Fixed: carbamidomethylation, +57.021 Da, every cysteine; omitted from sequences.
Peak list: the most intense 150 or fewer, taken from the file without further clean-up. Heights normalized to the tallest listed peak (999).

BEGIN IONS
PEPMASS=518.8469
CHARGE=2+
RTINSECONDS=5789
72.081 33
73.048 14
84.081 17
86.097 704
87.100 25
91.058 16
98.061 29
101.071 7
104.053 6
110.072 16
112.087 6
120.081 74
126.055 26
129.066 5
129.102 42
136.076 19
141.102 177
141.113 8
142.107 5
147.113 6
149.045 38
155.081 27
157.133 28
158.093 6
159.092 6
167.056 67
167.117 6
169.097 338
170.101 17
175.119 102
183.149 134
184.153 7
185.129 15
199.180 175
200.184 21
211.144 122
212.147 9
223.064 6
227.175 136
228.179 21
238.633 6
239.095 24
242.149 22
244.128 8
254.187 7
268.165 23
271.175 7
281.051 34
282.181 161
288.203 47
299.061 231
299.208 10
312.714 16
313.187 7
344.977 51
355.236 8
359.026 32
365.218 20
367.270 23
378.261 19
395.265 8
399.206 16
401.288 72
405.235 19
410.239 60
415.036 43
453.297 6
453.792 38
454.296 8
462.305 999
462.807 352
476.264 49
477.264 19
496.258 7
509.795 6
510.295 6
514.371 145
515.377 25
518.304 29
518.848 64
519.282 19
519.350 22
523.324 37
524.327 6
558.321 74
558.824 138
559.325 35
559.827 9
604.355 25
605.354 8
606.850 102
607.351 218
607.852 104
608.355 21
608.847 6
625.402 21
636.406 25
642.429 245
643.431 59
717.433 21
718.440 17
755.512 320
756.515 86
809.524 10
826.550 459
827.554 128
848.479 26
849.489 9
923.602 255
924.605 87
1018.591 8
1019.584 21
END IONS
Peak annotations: 86.097 (imm(L/I)) | 87.100 (imm(L/I) 13C) | 101.071 (imm(Q)) | 112.087 (imm(R-NH3)) | 141.102 (int. PA-CO) | 142.107 (int. PA-CO 13C) | 157.133 (int. AL-CO) | 158.093 (y1-NH3+) | 169.097 (int. PA) | 170.101 (int. PA 13C) | 175.119 (y1+) | 183.149 (a2+) | 184.153 (a2+ 13C) | 185.129 (int. AL) | 211.144 (b2+) | 212.147 (b2+ 13C) | 242.149 (int. LQ) | 254.187 (a3+) | 271.175 (y2-NH3+) | 282.181 (b3+) | 288.203 (y2+) | 313.187 (int. ALQ) | 355.236 (int. LQL) | 367.270 (a4+) | 378.261 (y6++) | 395.265 (b4+) | 401.288 (y3+) | 410.239 (int. PALQ) | 453.792 (y8-NH3++) | 454.296 (y8-NH3++ 13C) | 462.305 (y8++) | 462.807 (y8++ 13C) | 514.371 (y4+) | 515.377 (y4+ 13C) | 518.848 (p++) | 519.350 (p++ 13C) | 523.324 (b5+) | 524.327 (b5+ 13C) | 625.402 (y5-NH3+) | 636.406 (b6+) | 642.429 (y5+) | 643.431 (y5+ 13C) | 755.512 (y6+) | 756.515 (y6+ 13C) | 809.524 (y7-NH3+) | 826.550 (y7+) | 827.554 (y7+ 13C) | 923.602 (y8+) | 924.605 (y8+ 13C)
Matches:
1. IPALQLILR (prob. 0.99)
Theoretical neutral mass: 1035.6805 Da
Precursor error: -1.2 ppm
Intensity explained: 70%
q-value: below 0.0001
Probably co-isolated: LLLPPGLMLKPGFR (3+), giving 227.175 (b2+) | 476.264 (y4+) | 604.355 (y5+) | 848.479 (y7+) | 1018.591 (y9+)

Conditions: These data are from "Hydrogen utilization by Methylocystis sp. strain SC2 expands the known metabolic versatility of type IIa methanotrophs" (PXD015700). The material is from Methylocystis hydrogenophila. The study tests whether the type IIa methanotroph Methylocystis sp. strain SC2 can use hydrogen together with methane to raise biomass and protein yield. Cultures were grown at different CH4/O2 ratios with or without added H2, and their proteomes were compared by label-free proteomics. Conditions of this sample: strain: SC2; material: cells. Digestion: trypsin. Source instrument: Q Exactive.